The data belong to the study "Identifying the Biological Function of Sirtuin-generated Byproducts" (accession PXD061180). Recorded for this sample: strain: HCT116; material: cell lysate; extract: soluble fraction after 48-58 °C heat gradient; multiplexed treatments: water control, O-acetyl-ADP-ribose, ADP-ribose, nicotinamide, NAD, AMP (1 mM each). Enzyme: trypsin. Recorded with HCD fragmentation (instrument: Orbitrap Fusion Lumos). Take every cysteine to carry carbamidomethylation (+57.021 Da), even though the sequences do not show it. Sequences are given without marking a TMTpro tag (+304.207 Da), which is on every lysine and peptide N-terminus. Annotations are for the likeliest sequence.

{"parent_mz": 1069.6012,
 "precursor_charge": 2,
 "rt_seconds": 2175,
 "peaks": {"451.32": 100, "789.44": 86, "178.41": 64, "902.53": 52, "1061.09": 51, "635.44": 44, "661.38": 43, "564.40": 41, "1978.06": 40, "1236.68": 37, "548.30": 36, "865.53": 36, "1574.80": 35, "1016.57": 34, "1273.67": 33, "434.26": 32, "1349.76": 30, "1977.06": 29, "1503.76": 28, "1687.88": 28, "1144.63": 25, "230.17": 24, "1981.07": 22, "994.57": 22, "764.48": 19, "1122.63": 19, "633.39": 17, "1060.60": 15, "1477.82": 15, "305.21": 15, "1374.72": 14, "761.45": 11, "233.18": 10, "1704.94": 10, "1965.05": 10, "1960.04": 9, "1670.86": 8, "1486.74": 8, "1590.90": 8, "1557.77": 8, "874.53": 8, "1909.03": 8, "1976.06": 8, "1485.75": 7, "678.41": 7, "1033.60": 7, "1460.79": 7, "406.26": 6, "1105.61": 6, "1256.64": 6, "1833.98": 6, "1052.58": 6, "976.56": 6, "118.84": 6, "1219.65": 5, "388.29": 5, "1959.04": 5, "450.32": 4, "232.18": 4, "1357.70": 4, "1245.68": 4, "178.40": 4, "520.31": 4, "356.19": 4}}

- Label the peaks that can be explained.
  y1 +K 451.32 | y2 +I 564.40 | y3 +A 635.44 | y4 +E 764.48 | y5 +T 865.53 | y6 +E 994.57 | y7 +Q 1122.63 | y8 +N 1236.68 | y9 +L 1349.76 | y10 +Q 1477.82 | y11 +L 1590.90 | y12 +N 1704.94 | b1 +E 434.26 | b2 +N 548.30 | b3 +L 661.38 | b4 +Q 789.44 | b5 +L 902.53 | b6 +N 1016.57 | b7 +Q 1144.63 | b8 +E 1273.67 | b9 +T 1374.72 | b10 +E 1503.76 | b11 +A 1574.80 | b12 +I 1687.88 | y6-H2O 976.56 | y7-NH3 1105.61 | y8-NH3 1219.65 | y10-NH3 1460.79 | b8-NH3 1256.64 | b9-NH3 1357.70 | b10-H2O 1485.75 | b10-NH3 1486.74 | b11-NH3 1557.77 | b12-NH3 1670.86 | a1 406.26 | a2 520.31 | a3 633.39 | a4 761.45 | a5 874.53 | a8 1245.68 | precursor-H2O(2+) 1060.60 | precursor-NH3(2+) 1061.09 | int(NLQ) 356.19 | whole tag 305.21

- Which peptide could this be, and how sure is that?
  ENLQLNQETEAIK (very strong)